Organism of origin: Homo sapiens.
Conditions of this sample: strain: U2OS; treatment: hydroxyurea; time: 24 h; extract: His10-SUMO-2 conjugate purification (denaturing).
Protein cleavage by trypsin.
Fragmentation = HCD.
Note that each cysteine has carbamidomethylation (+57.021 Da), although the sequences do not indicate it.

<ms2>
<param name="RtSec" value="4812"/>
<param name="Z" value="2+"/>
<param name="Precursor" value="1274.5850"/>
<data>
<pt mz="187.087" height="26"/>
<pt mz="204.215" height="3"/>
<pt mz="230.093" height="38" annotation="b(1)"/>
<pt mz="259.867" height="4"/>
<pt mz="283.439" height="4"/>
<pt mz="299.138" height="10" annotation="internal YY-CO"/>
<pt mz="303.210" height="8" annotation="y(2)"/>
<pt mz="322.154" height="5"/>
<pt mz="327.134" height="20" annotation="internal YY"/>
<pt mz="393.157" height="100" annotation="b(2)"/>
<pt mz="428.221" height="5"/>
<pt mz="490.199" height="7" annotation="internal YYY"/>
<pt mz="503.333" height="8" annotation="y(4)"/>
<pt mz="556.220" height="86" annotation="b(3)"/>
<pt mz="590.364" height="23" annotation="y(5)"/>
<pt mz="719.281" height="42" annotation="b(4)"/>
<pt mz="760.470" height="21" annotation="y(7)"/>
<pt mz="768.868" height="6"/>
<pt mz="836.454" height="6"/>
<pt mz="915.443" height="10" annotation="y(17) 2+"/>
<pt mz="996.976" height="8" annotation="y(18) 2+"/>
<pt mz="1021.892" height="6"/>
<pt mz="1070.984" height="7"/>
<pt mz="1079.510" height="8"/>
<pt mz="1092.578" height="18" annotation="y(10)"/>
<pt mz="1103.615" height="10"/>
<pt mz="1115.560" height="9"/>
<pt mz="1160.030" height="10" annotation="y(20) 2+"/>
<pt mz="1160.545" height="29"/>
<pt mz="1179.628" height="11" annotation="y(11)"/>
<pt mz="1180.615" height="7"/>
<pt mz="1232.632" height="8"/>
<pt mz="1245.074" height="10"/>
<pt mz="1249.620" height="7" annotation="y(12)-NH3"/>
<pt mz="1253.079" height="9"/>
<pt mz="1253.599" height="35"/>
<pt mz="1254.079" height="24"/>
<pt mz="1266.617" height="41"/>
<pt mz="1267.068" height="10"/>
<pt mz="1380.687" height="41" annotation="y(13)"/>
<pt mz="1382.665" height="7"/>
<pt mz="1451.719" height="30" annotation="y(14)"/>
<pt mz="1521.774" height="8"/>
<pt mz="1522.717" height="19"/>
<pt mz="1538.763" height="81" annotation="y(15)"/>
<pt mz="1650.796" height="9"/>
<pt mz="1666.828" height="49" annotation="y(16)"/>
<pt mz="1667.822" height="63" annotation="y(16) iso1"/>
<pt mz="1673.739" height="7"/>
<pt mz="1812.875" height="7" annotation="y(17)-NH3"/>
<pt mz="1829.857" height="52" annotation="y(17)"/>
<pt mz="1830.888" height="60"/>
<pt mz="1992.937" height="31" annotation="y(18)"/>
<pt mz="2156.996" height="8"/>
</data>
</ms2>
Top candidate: [+43.0058]-WYYYYQSANSSSMNGLSSLRK 0.99
PTMs: carbamylation on the N-terminus | Precursor mass error: +2.6 ppm | Share of listed intensity explained: 67% | Bond coverage: 14 of 20 | Protein match: Zinc fingers and homeoboxes protein 1 (ZHX1, Q9UKY1) | Precursor neutral mass: 2547.155 Da | Order taken from the database: N9-S10, S12-N14, G15-L16, S18-L19, R20-K21